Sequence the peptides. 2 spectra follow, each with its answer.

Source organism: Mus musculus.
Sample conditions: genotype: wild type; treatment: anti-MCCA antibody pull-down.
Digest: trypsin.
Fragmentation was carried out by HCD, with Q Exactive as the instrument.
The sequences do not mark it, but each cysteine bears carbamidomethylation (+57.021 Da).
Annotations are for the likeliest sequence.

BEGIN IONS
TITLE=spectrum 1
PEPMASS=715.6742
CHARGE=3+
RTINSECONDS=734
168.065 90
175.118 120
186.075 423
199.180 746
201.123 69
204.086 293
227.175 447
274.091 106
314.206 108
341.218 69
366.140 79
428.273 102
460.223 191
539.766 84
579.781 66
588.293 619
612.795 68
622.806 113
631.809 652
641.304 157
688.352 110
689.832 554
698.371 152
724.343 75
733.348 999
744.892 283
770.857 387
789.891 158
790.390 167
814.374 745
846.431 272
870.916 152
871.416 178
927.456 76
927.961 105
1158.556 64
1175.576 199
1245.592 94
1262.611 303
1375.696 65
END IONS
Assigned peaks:
168.065 → HexNAc-2H2O
175.118 → y1
186.075 → HexNAc-H2O
199.180 → a2
201.123 → internal LS
204.086 → HexNAc
227.175 → b2
274.091 → NeuAc-H2O
314.206 → b3
366.140 → HexHexNAc
428.273 → y3
539.766 → y9(2+)
579.781 → y10-NH3(2+)
588.293 → y10(2+)
622.806 → y11-H2O(2+)
631.809 → y11(2+)
688.352 → y12(2+)
744.892 → Y0(2+)
846.431 → Y1(2+)
1158.556 → y10-NH3
1175.576 → y10
1245.592 → y11-NH3
1262.611 → y11
1375.696 → y12
ID: ILSPGYEATERPR and O-linked sugar of composition HexNAc1Hex1NeuAc1 (+656.228 Da), position not fixed by the fragments
Probability: 0.90

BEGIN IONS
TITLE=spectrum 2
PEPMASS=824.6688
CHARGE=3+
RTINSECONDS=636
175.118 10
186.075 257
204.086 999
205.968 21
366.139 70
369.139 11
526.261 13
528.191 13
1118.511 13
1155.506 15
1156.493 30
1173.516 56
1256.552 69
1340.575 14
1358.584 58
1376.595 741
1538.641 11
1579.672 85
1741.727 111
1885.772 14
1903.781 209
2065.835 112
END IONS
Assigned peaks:
175.118 → y1
186.075 → HexNAc-H2O
204.086 → HexNAc
366.139 → HexHexNAc
369.139 → b3-H2O
526.261 → y4
528.191 → Hex2HexNAc
1173.516 → Y0
1376.595 → Y1
1579.672 → Y2
1741.727 → Y3
1903.781 → Y4
2065.835 → Y5
ID: EEQFN[+1298.4760]STYR
Probability: 0.90
Explained intensity: 92%